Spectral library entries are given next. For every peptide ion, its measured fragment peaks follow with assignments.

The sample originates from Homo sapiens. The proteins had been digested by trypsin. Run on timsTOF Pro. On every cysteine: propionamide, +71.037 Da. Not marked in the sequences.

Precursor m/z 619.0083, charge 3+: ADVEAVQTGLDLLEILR
mz:530.33 int:100 y(4)
mz:643.42 int:86 y(5)
mz:871.52 int:56 y(7)
mz:756.50 int:33 y(6)
mz:486.22 int:30 b(5)
mz:626.87 int:26 y(11)-H2O++
mz:515.25 int:23
mz:585.29 int:23 b(6)
mz:1042.63 int:21 y(9) isotope
mz:984.61 int:21 y(8)
mz:1041.63 int:17 y(9)
mz:814.40 int:16 b(8)
mz:401.29 int:14 y(3)
mz:469.23 int:13
mz:600.42 int:12
mz:1142.67 int:12 y(10)
mz:498.21 int:11
mz:300.16 int:11 int(VEA)
mz:853.42 int:10 b(9)-H2O
mz:314.18 int:9
mz:713.35 int:9 b(7)
mz:870.54 int:9
mz:399.22 int:9 int(VEAV)
mz:483.88 int:8
mz:725.35 int:8
mz:1142.69 int:8
mz:415.18 int:8 b(4)
mz:772.35 int:8
mz:536.28 int:8
mz:468.21 int:7 b(5)-H2O
mz:702.36 int:7
mz:715.32 int:7
mz:797.38 int:7 b(8)-NH3
mz:556.25 int:7
mz:596.30 int:7
mz:714.36 int:7
mz:441.20 int:7
mz:743.35 int:7
mz:816.41 int:7
mz:386.20 int:7
Confidence: high

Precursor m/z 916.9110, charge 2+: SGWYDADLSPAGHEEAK
mz:838.41 int:100 y(8)
mz:925.44 int:54 y(9)
mz:1038.52 int:29 y(10)
mz:908.40 int:25 b(8)
mz:609.23 int:22 b(5)
mz:1153.55 int:21 y(11)
mz:918.97 int:21
mz:817.47 int:20
mz:662.26 int:20 b(6)-H2O
mz:680.27 int:19 b(6)
mz:613.30 int:15 y(5)
mz:1339.62 int:14 y(13)
mz:909.38 int:14
mz:752.35 int:14
mz:476.24 int:13 y(4)
mz:795.29 int:11 b(7)
mz:844.89 int:11 y(15)++
mz:331.14 int:10 b(3)
mz:907.90 int:10 precursor-H2O++
mz:1224.58 int:10 y(12)
mz:465.18 int:9 int(WYD)
mz:1502.65 int:9 y(14)
mz:1226.60 int:9
mz:494.20 int:8 b(4)
mz:874.36 int:8
mz:357.22 int:8
mz:670.31 int:8 y(6)
mz:465.16 int:8 int(YDAD)
mz:554.27 int:7
mz:745.31 int:7
mz:927.43 int:6
mz:919.43 int:6
mz:753.43 int:6
mz:1160.65 int:6
mz:820.39 int:6 y(8)-H2O
mz:844.36 int:6
mz:849.37 int:5
mz:1154.54 int:5
mz:995.41 int:5 b(9)
mz:467.21 int:5
Confidence: high